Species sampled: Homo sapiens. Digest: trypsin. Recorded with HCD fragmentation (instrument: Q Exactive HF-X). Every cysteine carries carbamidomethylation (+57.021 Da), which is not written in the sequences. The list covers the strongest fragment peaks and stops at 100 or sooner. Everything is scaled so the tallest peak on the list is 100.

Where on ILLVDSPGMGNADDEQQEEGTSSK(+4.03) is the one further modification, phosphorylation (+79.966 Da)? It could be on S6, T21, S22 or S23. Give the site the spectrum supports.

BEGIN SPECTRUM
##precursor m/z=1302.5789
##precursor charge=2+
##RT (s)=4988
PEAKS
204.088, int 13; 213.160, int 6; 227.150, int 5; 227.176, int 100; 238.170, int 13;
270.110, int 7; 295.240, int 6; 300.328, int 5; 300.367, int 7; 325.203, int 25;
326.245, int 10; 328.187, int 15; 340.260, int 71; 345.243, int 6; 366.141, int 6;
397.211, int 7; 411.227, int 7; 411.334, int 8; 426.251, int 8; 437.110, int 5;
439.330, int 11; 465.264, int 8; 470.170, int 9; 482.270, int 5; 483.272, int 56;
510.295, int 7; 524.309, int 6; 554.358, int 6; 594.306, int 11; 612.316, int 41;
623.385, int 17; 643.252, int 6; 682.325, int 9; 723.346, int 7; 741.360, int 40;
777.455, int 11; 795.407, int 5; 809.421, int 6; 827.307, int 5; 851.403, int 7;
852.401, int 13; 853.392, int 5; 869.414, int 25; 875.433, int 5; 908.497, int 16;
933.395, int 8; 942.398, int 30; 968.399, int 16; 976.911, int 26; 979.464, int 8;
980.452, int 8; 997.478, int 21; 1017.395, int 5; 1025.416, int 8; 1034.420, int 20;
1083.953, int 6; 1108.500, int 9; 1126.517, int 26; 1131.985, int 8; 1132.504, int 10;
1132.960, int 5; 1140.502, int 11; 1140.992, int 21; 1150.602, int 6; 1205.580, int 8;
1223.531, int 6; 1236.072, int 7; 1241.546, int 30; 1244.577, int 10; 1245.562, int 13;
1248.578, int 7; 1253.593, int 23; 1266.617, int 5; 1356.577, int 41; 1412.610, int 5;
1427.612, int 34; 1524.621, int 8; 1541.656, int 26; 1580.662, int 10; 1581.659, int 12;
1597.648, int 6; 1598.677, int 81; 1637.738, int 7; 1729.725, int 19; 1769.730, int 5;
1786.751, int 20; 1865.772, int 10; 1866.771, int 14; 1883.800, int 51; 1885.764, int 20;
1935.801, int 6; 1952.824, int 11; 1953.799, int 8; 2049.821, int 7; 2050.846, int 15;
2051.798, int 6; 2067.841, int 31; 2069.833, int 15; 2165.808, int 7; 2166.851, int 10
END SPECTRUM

Result: site S6, ILLVDS(+79.97)PGMGNADDEQQEEGTSSK(+4.03). Supporting ion data: y(5) at 483.272, y(15) at 1598.677 and y(18) at 1883.800. Fit: S6, not T21. y(5) at 483.272, y(15) at 1598.677 and y(18) at 1883.800 can be matched with the modification on S6, but not with it on S22. The modification must be on S6, not on S23, to fit y(5) at 483.272, y(15) at 1598.677 and y(18) at 1883.800.

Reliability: firm
Peak assignments: {"238.170": "y(2)", "325.203": "y(3)", "426.251": "y(4)", "483.272": "y(5)", "612.316": "y(6)", "741.360": "y(7)", "869.414": "y(8)", "997.478": "y(9)", "1126.517": "y(10)", "1241.546": "y(11)", "1356.577": "y(12)", "1427.612": "y(13)", "1541.656": "y(14)", "1598.677": "y(15)", "1729.725": "y(16)", "1786.751": "y(17)", "1883.800": "y(18)", "942.398": "y(18)++", "2165.808": "y(20)", "1132.960": "y(21)++", "227.176": "b(2)", "340.260": "b(3)", "439.330": "b(4)", "554.358": "b(5)", "875.433": "b(8)", "1248.578": "b(12)", "465.264": "y(5)-H2O", "594.306": "y(6)-H2O", "723.346": "y(7)-H2O", "851.403": "y(8)-H2O", "852.401": "y(8)-NH3", "979.464": "y(9)-H2O", "980.452": "y(9)-NH3", "1108.500": "y(10)-H2O", "1223.531": "y(11)-H2O", "1524.621": "y(14)-NH3", "1580.662": "y(15)-H2O", "1581.659": "y(15)-NH3", "1769.730": "y(17)-NH3", "1865.772": "y(18)-H2O", "1866.771": "y(18)-NH3", "933.395": "y(18)-H2O++", "1952.824": "y(19)-H3PO4", "976.911": "y(19)-H3PO4++", "1017.395": "y(19)-NH3++", "2067.841": "y(20)-H3PO4", "1034.420": "y(20)-H3PO4++", "1083.953": "y(21)-H3PO4++", "1140.502": "y(22)-H3PO4++", "623.385": "b(6)-H3PO4", "777.455": "b(8)-H3PO4", "908.497": "b(9)-H3PO4", "1150.602": "b(12)-H3PO4", "1637.738": "b(16)-H3PO4", "411.334": "a(4)", "1253.593": "precursor-H3PO4++", "213.160": "internal-LV", "326.245": "internal-LLV", "328.187": "internal-LVD", "437.110": "internal-DS(+79.97)PG"}